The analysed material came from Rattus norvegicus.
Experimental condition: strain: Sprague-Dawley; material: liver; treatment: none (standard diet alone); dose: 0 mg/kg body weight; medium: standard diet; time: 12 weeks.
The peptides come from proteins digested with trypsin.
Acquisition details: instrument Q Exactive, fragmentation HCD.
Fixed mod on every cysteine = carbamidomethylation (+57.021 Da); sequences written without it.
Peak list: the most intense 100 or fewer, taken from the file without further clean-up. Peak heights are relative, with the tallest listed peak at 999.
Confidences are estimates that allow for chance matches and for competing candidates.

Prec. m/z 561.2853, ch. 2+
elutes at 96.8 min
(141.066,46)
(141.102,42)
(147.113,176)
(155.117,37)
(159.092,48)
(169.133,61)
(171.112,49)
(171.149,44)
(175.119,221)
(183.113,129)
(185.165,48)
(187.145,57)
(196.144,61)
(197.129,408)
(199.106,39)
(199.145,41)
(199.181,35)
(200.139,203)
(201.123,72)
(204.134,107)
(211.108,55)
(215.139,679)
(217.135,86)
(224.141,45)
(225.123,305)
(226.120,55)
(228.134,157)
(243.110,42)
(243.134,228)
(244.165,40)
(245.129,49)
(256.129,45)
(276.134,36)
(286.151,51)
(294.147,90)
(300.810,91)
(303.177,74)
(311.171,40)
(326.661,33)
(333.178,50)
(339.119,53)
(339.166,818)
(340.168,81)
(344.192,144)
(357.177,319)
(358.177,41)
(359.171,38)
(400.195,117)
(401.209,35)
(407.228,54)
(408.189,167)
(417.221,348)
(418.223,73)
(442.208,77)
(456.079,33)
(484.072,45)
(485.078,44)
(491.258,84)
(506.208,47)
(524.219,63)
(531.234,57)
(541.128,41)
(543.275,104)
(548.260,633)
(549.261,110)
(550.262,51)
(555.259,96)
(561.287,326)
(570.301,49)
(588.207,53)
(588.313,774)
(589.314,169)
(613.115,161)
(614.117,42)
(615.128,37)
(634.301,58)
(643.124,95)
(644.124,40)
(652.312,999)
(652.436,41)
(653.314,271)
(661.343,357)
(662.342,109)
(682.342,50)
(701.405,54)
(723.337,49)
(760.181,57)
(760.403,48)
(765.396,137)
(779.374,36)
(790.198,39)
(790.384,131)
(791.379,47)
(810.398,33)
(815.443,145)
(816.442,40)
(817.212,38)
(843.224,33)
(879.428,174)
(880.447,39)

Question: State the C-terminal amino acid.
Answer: K (lysine).

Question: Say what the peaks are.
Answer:
- y1, 147.11
- y2, 294.15
- y4, 408.19
- y5, 555.26
- y6, 652.31
- y6++, 326.66
- y7, 765.40
- b2, 243.13
- b3, 357.18
- y4-CH4SO, 344.19
- y5-CH4SO, 491.26
- y6-CH4SO, 588.31
- y8-CH4SO, 815.44
- b2-H2O, 225.12
- b3-H2O, 339.17
- a2, 215.14
- prec++, 561.29
- internal-PFGG, 359.17
- internal-PFGGM(+15.99), 506.21
- b3-H2O isotope, 340.17
- b3 isotope, 358.18
- y6-CH4SO isotope, 589.31
- y6 isotope, 653.31
- y8-CH4SO isotope, 816.44

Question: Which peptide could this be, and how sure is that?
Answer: ELNLPFGGM(+15.99)K 99%

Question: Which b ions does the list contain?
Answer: b2 and b3.

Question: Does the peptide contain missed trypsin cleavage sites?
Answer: None were missed.

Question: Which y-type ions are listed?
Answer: y1, y2, y4, y5, y6 and y7.